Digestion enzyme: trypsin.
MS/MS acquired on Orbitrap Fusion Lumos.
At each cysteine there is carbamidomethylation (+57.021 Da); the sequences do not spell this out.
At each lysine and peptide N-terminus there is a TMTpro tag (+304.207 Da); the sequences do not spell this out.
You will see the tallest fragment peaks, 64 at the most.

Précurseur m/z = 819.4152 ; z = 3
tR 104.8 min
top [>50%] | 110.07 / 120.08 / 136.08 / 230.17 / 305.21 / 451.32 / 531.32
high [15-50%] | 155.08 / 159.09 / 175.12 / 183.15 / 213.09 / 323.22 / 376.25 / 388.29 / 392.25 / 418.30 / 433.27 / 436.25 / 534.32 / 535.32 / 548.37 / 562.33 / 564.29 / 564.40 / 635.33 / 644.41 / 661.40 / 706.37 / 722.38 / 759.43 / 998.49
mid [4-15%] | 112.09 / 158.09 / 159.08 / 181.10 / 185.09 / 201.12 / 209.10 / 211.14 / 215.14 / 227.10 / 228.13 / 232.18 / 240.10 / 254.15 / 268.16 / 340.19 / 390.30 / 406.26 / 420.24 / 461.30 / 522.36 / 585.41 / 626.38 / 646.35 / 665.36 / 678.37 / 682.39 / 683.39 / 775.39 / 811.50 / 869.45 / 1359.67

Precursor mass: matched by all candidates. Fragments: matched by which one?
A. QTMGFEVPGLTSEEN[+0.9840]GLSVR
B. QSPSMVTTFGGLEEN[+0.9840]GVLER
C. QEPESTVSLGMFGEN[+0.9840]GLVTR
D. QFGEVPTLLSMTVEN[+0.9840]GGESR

A

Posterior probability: 99%
Fragment assignments: [(112.09, "imm R-NH3"), (120.08, "imm F"), (158.09, "y1-NH3+"), (175.12, "y1+"), (254.15, "int. VPG"), (268.16, "int. PGL"), (305.21, "intact tag"), (433.27, "b1+"), (531.32, "y5+"), (534.32, "b2+"), (646.35, "y6+"), (665.36, "b3+"), (722.38, "b4+"), (775.39, "y7+"), (869.45, "b5+"), (998.49, "b6+"), (1359.67, "y13+")]